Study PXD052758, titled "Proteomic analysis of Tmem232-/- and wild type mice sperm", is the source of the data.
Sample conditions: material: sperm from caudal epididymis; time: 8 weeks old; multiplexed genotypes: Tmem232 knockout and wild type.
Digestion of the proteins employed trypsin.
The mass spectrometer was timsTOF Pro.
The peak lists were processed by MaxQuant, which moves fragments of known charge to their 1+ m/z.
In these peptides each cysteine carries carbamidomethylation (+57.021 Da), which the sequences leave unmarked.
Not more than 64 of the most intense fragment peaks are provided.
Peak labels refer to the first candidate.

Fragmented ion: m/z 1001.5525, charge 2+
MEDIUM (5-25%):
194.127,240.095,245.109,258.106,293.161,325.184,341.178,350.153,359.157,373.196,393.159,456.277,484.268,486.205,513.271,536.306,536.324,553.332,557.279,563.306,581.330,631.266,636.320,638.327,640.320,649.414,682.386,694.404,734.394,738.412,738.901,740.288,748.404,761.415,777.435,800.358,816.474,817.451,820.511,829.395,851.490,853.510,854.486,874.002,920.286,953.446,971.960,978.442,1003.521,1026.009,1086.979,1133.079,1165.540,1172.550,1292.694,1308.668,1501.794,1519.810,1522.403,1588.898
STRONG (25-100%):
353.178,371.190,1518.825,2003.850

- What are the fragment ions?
  536.324 -> y(4); 649.414 -> y(5); 820.511 -> y(6); 1308.668 -> y(11); 1518.825 -> y(13); 816.474 -> y(14)^2; 258.106 -> b(2); 371.190 -> b(3); 484.268 -> b(4); 581.330 -> b(5); 694.404 -> b(6); 1501.794 -> y(13)-17; 240.095 -> b(2)-18; 353.178 -> b(3)-18; 777.435 -> b(7)-18; 553.332 -> a(5)

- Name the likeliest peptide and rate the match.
  EQLLPITGNSEK(+43.01)IITFR (very likely)

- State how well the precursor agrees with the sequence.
  Against the calculated m/z of 1001.5520, the error is +0.5 ppm.

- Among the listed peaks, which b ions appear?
  b2, b3, b4, b5 and b6.

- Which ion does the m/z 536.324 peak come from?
  m/z 536.324 is due to y(4), that is, the last 4 residues (ITFR), charge 1+.